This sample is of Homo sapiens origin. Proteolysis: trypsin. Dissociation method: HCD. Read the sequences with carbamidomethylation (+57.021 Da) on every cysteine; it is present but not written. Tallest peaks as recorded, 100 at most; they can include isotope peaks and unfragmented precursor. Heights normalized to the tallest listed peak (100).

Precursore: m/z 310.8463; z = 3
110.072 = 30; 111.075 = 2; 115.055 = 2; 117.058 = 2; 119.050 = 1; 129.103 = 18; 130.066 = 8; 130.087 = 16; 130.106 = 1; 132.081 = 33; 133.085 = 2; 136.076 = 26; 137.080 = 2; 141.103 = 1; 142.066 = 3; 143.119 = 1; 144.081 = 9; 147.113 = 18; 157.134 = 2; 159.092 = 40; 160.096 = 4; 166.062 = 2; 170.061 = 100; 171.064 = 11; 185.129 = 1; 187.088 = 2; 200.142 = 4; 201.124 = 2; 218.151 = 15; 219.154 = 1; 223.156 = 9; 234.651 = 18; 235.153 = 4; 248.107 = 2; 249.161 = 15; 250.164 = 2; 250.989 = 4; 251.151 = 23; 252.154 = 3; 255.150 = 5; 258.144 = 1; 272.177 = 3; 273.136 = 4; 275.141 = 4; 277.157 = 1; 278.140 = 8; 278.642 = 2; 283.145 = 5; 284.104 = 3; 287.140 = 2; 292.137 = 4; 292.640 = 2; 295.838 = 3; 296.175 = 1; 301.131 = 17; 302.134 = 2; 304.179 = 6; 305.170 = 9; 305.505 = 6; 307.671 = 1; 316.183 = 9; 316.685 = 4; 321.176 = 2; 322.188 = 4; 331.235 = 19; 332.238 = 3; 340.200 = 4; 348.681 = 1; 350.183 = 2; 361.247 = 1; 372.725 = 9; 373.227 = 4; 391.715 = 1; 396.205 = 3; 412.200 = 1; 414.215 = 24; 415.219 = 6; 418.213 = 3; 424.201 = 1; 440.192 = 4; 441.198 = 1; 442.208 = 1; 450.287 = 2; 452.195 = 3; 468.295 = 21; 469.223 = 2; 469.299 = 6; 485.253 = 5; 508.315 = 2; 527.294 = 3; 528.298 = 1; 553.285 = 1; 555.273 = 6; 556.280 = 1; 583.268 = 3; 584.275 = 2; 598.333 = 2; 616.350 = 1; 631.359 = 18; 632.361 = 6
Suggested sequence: WLYHLAK (high)
Modifications: none
Elemental formula: C47H67N11O9
Calculated monoisotopic mass: 929.5123 Da
Precursor mass error: +5.1 ppm
Explained intensity: 50%
Matched peaks: {"110.07": "imm H", "111.08": "imm H iso1", "129.10": "y1-H2O", "130.09": "y1-NH3", "130.11": "y1-H2O iso1", "136.08": "imm Y", "137.08": "imm Y iso1", "147.11": "y1", "159.09": "imm W", "160.10": "imm W iso1", "200.14": "y2-H2O", "201.12": "y2-NH3", "218.15": "y2", "219.15": "y2 iso1", "234.65": "y4 2+", "235.15": "y4 2+ iso1", "272.18": "a2", "305.17": "p-NH3 3+", "305.51": "p-NH3 3+ iso1", "307.67": "y5-NH3 2+", "316.18": "y5 2+", "316.69": "y5 2+ iso1", "322.19": "HLA internal", "331.24": "y3", "332.24": "y3 iso1", "372.73": "y6 2+", "373.23": "y6 2+ iso1", "414.22": "LYH internal", "415.22": "LYH internal iso1", "450.29": "y4-H2O", "468.30": "y4", "469.30": "y4 iso1", "485.25": "YHLA internal", "631.36": "y5", "632.36": "y5 iso1"}